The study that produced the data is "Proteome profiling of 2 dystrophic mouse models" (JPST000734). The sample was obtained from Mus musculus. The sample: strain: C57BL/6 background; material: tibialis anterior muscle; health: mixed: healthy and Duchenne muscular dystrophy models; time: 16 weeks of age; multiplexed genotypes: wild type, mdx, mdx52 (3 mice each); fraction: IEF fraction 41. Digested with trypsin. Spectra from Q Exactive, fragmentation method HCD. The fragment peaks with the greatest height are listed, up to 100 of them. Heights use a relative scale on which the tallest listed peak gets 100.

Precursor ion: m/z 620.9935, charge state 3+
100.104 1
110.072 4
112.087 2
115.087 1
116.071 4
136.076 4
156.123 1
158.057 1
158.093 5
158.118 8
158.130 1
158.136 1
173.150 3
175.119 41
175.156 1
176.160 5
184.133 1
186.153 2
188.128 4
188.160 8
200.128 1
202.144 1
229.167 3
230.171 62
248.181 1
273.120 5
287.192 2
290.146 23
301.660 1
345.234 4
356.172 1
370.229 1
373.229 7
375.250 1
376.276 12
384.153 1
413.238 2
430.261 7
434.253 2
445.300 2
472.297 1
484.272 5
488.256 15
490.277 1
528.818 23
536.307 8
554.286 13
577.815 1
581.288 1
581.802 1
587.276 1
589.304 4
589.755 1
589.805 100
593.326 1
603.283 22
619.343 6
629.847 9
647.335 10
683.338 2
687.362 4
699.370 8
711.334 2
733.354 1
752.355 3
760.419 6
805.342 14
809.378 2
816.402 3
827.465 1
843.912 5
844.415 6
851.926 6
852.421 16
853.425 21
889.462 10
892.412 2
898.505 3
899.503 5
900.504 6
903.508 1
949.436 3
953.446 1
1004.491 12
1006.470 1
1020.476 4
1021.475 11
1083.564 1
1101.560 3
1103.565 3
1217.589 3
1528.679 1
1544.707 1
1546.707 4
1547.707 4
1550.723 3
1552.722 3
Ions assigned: 376.276 = y1; 536.307 = y2; 699.370 = y3; 528.818 = y4 2+; 629.847 = y6 2+; 687.362 = y7 2+; 373.229 = b1; 488.256 = b2; 603.283 = b3; 805.342 = b5; 581.802 = b6 2+; 577.815 = y5-NH3 2+; 345.234 = a1; 136.076 = imm(Y); 230.171 = cleaved tag
Best match: [+229.1629]-E[+14.0157]DDSDK[+229.1629]YC[+57.0215]K[+229.1629]
Assignment confidence: fairly confident
Modified residues: a TMT 6/10/11-plex tag on the N-terminus, methylation on E1, a TMT 6/10/11-plex tag on K6, carbamidomethylation on C8 and a TMT 6/10/11-plex tag on K9
Chemical formula: C71[13C]12H132N15[15N]3O27S
Share of listed intensity explained: 30%
Cleavages seen: 7 of 8
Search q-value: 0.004
Protein match: Glycogen debranching enzyme (Agl, F8VPN4)
Protein positions: 74-82
Order not shown by the fragments: S4-D5